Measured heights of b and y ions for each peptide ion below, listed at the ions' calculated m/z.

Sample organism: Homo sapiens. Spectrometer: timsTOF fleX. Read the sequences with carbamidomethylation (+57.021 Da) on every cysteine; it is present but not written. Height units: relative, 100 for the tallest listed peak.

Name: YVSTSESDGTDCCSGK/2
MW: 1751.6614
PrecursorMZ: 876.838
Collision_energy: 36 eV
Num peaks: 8
726.255 49 y_6
869.352 58 b_8
884.324 70 y_8
926.374 41 b_9
999.351 100 y_9
1027.422 32 b_10
1086.383 55 y_10
1302.479 14 b_12

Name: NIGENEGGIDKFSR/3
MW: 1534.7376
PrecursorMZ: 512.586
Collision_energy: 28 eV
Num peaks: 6
528.241 7 b_5
822.447 22 y_7
879.468 100 y_8
884.411 17 b_9
1008.511 67 y_9
1122.554 44 y_10

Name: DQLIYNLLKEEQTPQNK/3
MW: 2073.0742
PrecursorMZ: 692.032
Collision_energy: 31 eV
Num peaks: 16
244.093 3 b_2
633.324 10 b_5
744.391 16 b_12 2+
802.918 19 y_13 2+
843.441 18 b_14 2+
844.416 3 y_7
859.460 60 y_14 2+
860.451 20 b_7
907.470 37 b_15 2+
916.002 100 y_15 2+
973.458 35 y_8
973.535 15 b_8
980.031 15 y_16 2+
1101.553 7 y_9
1101.630 11 b_9
1214.638 3 y_10

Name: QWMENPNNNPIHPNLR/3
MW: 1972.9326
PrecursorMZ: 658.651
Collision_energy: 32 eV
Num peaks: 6
846.494 30 y_7
900.367 74 b_7
923.444 65 y_15 2+
960.537 100 y_8
1014.410 67 b_8
1074.580 56 y_9

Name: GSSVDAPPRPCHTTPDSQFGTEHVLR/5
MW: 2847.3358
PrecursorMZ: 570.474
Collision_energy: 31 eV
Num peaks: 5
811.442 100 y_7
958.510 83 y_8
1086.569 24 y_9
1173.601 65 y_10
1288.628 50 y_11

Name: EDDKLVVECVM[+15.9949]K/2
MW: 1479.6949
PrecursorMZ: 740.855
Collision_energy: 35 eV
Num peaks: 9
682.290 12 y_5
781.358 24 y_6
799.420 24 b_7
880.427 45 y_7
928.462 6 b_8
993.511 100 y_8
1088.493 20 b_9
1121.606 5 y_9
1187.561 24 b_10

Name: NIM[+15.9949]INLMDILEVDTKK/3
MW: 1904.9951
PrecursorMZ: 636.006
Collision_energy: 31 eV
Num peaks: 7
596.318 100 y_10 2+
832.477 19 y_7
839.941 84 y_14 2+
896.483 32 y_15 2+
945.562 35 y_8
961.448 60 b_8
1191.629 32 y_10

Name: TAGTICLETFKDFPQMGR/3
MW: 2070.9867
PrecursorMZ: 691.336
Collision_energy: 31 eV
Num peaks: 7
850.388 16 y_7
871.424 12 y_14 2+
921.948 16 y_15 2+
950.458 100 y_16 2+
978.483 14 y_8
985.977 52 y_17 2+
1125.551 39 y_9

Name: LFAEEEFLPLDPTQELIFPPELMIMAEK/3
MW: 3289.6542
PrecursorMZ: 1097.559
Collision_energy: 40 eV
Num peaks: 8
719.325 18 b_6
866.393 17 b_7
979.477 85 b_8
994.018 100 y_17 2+
1051.531 42 y_18 2+
1061.537 90 y_9
1156.599 98 y_20 2+
1158.590 85 y_10